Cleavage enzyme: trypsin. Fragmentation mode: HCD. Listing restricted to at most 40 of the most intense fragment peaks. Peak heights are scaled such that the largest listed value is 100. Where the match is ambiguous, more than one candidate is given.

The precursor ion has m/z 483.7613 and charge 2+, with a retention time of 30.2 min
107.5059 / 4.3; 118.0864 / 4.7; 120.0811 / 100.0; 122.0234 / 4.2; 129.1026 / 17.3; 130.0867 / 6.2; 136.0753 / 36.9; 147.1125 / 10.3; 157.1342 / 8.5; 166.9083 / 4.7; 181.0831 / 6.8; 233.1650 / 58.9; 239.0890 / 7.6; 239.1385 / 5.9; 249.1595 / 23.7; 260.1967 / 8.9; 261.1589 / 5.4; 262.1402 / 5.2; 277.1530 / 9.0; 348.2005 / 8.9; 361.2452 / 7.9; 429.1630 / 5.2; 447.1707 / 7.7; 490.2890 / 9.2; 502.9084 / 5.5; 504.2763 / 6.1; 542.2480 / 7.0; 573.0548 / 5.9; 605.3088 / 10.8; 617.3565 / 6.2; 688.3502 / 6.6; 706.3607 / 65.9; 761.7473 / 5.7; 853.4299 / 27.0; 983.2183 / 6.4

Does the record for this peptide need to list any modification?
Nope.

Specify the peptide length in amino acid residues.
A total of 8 residues.

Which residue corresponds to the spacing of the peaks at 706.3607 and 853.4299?
A difference of 147.0692 is observed; it matches phenylalanine (F), residue mass 147.0684.

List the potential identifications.
LFTDETLK
Certainty: 0.99

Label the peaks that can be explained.
120.0811: Imm-F; 129.1026: y(1)-H2O+; 130.0867: y(1)-NH3+; 147.1125: y(1)+; 233.1650: a(2)+; 260.1967: y(2)+; 261.1589: b(2)+; 361.2452: y(3)+; 447.1707: int. TDET; 490.2890: y(4)+; 605.3088: y(5)+; 688.3502: y(6)-H2O+; 706.3607: y(6)+; 853.4299: y(7)+

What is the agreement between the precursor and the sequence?
The m/z should be 483.7608 in theory, so the error is +1.1 ppm.

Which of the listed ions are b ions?
b2.

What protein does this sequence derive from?
ABC-type transport system, sugar-family permease (CD630_25490, Q182N6), residues 70 to 77.